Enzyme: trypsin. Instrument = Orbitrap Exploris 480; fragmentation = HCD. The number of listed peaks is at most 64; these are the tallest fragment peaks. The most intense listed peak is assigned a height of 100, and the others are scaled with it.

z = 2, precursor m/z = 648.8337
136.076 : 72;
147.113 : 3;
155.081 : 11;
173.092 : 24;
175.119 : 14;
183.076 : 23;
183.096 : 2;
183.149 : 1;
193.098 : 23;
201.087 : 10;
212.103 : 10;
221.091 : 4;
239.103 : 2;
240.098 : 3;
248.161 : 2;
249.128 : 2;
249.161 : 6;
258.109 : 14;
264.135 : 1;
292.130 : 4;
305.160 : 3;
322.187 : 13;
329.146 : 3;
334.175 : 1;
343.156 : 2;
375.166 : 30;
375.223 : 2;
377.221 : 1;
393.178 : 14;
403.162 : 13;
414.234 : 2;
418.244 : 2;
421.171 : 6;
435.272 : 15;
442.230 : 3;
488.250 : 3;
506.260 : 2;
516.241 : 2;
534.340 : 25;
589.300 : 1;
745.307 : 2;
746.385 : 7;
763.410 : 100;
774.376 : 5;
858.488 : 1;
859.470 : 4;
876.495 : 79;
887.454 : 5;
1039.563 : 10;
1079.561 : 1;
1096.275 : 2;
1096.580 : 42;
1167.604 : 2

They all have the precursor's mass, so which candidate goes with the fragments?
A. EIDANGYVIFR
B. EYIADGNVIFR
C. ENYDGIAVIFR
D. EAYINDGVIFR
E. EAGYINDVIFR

Answer: E

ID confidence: near certain
Annotation:
- y1, 175.12
- y2, 322.19
- y3, 435.27
- y4, 534.34
- y6, 763.41
- y7, 876.50
- y8, 1039.56
- y9, 1096.58
- b2, 201.09
- b3, 258.11
- b4, 421.17
- y2-NH3, 305.16
- y3-NH3, 418.24
- y6-NH3, 746.39
- y7-H2O, 858.49
- y7-NH3, 859.47
- y9-NH3, 1079.56
- b2-H2O, 183.08
- b3-H2O, 240.10
- b4-H2O, 403.16
- b5-H2O, 516.24
- a2, 173.09
- a4, 393.18
- internal GY-CO, 193.10
- internal GY, 221.09
- internal AGY, 292.13
- internal NDV, 329.15
- internal GYI, 334.18
- internal INDV, 442.23
- Y immonium, 136.08